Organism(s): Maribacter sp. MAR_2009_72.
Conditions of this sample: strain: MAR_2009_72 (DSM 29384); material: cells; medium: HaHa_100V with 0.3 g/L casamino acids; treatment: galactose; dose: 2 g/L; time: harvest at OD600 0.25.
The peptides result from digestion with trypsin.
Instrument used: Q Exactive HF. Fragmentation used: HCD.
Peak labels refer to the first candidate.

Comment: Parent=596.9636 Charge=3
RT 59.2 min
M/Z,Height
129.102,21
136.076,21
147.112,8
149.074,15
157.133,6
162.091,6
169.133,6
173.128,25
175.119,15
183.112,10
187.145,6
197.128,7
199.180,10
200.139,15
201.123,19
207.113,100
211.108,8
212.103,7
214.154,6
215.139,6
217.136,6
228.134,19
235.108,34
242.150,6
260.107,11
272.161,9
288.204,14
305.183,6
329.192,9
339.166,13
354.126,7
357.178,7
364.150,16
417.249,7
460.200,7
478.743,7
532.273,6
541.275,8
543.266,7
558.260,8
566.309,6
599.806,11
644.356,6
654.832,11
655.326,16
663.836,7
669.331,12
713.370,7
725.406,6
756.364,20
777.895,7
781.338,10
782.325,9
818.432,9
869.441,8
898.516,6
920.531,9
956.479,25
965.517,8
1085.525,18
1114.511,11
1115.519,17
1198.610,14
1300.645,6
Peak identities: 175.12: y1; 288.20: y2; 417.25: y3; 532.27: y4; 669.33: y5; 756.36: y6; 869.44: y7; 956.48: y8; 478.74: y8++; 1085.53: y9; 543.27: y9++; 1198.61: y10; 599.81: y10++; 663.84: y11++; 713.37: y12++; 777.90: y13++; 235.11: b2; 364.15: b3; 654.83: y11-H2O++; 655.33: y11-NH3++; 207.11: a2; 173.13: SL-CO internal; 183.11: SL-H2O internal; 200.14: VQ-CO internal; 201.12: SL internal; 214.15: QL-CO internal; 228.13: VQ internal; 242.15: QL internal; 339.17: EVQ-H2O internal; 357.18: EVQ internal
ID: SFEVQLESLSHDELR (confident, 99%)
Explained intensity: 61%
Bonds covered: 13 of 14
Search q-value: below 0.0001
Residues whose order the peaks leave open: S1-F2